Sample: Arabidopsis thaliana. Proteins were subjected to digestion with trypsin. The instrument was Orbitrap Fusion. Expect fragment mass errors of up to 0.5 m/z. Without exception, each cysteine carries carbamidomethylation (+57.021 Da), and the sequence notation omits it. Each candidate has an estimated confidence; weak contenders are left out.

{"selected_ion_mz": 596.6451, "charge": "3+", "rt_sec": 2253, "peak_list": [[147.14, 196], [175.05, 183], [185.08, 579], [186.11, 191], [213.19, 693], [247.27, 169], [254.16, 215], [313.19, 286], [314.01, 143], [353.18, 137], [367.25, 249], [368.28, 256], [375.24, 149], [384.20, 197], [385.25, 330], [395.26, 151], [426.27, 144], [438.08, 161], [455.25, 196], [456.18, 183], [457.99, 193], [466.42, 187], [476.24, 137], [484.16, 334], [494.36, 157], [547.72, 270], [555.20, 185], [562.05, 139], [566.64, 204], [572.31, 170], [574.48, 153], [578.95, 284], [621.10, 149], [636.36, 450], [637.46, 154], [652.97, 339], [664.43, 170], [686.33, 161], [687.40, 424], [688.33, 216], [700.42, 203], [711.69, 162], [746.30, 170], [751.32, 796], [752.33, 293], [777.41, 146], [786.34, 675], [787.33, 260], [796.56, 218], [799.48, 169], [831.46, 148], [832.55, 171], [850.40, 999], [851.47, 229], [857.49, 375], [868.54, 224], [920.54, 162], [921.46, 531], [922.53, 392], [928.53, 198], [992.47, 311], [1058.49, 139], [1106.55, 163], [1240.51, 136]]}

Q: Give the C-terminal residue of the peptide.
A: Lysine, written K.

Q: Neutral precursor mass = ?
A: 1786.913 Da, calculated as (m/z − 1.00728) × 3.

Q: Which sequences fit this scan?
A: {"VLVTAPTNAAVDNM[Oxidation]VEK": "99%"}

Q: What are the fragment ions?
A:
y7+ 850.40
y6+ 751.32
b2+ 213.19
a2+ 185.08
y8+ 921.46
y5+ 636.36
y8+ 13C 922.53
y12++ 652.97
y9+ 992.47
y6+ 13C 752.33
y7+ 13C 851.47
b8+ 796.56
y1+ 147.14
b5-H2O+ 466.42
b7-H2O+ 664.43
y10+ 1106.55
b10-H2O+ 920.54
y5+ 13C 637.46
b4-H2O+ 395.26
y3+ 375.24

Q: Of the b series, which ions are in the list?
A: b2 and b8.

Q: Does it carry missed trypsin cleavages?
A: No missed sites.

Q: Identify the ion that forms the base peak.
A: The peak at m/z 850.40 comes from y7+, that is, the last 7 residues (VDNMVEK), charge 1+.